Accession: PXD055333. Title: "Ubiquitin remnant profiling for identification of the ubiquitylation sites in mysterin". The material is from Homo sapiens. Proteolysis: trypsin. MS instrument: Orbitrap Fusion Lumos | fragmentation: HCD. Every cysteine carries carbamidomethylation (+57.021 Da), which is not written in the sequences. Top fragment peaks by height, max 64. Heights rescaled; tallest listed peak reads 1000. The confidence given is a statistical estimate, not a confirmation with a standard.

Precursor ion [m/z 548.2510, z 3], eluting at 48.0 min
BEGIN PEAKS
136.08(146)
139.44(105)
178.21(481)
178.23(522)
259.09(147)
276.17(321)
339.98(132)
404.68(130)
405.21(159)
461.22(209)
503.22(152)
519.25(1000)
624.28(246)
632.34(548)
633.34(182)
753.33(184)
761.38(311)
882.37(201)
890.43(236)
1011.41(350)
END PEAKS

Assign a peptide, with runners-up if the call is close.
K[GG]SMYEEEINETR - 0.99

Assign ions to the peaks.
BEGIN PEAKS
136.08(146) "Y immonium"
139.44(105) "?"
178.21(481) "?"
178.23(522) "?"
259.09(147) "EE internal"
276.17(321) "y2"
339.98(132) "?"
404.68(130) "?"
405.21(159) "y3"
461.22(209) "b3"
503.22(152) "?"
519.25(1000) "y4"
624.28(246) "b4"
632.34(548) "y5"
633.34(182) "?"
753.33(184) "b5"
761.38(311) "y6"
882.37(201) "b6"
890.43(236) "y7"
1011.41(350) "b7"
END PEAKS

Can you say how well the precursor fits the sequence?
The expected m/z is 548.2508, making the error +0.4 ppm.

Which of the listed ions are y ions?
y2, y3, y4, y5, y6 and y7.

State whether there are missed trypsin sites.
No, none.